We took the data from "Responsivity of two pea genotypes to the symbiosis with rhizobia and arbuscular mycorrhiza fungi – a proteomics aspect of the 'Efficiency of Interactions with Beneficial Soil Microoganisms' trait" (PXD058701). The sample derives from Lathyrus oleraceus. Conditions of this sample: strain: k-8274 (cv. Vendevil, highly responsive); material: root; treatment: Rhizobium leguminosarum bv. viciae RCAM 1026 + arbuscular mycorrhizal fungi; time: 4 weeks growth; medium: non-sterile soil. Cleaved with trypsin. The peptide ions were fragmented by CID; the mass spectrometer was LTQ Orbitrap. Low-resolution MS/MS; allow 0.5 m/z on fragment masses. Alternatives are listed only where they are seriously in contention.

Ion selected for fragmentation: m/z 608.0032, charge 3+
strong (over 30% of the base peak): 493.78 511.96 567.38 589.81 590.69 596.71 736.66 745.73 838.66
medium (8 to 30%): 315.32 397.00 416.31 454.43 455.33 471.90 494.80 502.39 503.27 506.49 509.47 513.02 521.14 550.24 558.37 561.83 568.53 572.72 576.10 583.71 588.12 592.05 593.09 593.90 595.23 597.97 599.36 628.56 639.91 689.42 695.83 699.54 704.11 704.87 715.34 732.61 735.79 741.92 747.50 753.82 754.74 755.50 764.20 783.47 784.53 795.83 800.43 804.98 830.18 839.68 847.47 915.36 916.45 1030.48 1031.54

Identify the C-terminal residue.
K (lysine).

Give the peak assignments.
315.32 y3 +PAK | 416.31 y4 +T | 800.43 y7 +QQQ | 915.36 y8 +D | 1030.48 y9 +D | 628.56 y11 2+ +PK | 804.98 y14 2+ +KPK | 567.38 b5 | 397.00 b7 2+ +PK | 454.43 b8 2+ +D | 511.96 b9 2+ +D | 576.10 b10 2+ +Q | 639.91 b11 2+ +Q | 704.11 b12 2+ +Q | 754.74 b13 2+ +T | 838.66 b15 2+ +PA | 568.53 b5 iso1 | 916.45 y8 iso1 | 1031.54 y9 iso1

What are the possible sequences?
GRKPKPKDDQQQTPAK (0.99)

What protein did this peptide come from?
FVE (FVE, Q52ZH8, Pisum sativum), residues 18 to 33 (other genes whose proteins hold it: 1).

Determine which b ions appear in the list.
b5, b7, b8, b9, b10, b11, b12, b13 and b15.

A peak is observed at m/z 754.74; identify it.
m/z: 754.74 | Ion: b13 2+ | Description: the first 13 residues (GRKPKPKDDQQQT), charge 2+

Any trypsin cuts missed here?
2 missed, following R2 and K7.